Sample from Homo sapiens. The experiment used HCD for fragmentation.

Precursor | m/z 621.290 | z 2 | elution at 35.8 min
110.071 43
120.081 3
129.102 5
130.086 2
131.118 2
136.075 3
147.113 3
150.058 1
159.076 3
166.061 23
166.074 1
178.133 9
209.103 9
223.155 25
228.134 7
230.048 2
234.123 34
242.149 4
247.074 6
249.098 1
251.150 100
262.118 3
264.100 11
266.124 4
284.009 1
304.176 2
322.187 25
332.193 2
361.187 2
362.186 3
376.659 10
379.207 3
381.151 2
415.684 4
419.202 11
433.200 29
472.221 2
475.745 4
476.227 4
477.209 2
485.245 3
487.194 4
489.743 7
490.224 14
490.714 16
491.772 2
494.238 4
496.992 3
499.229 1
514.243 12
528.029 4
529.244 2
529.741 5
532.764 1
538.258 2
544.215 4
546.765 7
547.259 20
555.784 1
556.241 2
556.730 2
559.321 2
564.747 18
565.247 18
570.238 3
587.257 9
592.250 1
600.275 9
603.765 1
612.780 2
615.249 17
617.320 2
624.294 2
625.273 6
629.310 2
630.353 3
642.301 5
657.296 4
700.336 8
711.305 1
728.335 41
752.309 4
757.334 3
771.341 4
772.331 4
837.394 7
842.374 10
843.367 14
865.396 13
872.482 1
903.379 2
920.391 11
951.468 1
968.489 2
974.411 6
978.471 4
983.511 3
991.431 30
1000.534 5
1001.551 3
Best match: LHAYDQHLNM
P(correct): 99%
Bonds covered: 9 of 9
Protein match: U6 snRNA-associated Sm-like protein LSm3 (LSM3, P62310)
Position in protein: 43-52
Organism: Homo sapiens
Labelled peaks:
150.058,y1
264.100,y2
514.243,y4
642.301,y5
757.334,y6
920.391,y7
991.431,y8
564.747,y9 2+
251.150,b2
322.187,b3
485.245,b4
600.275,b5
728.335,b6
865.396,b7
433.200,b7 2+
978.471,b8
489.743,b8 2+
546.765,b9 2+
247.074,y2-NH3
625.273,y5-NH3
974.411,y8-NH3
304.176,b3-H2O
711.305,b6-NH3
223.155,a2
700.336,a6
837.394,a7
612.780,p-NH3 2+
209.103,int. HA
228.134,int. LN
266.124,int. QH
379.207,int. QHL
381.151,int. DQH
487.194,int. HAYD
494.238,int. DQHL
544.215,int. YDQH
110.071,imm. H
136.075,imm. Y
565.247,y9 2+ isotope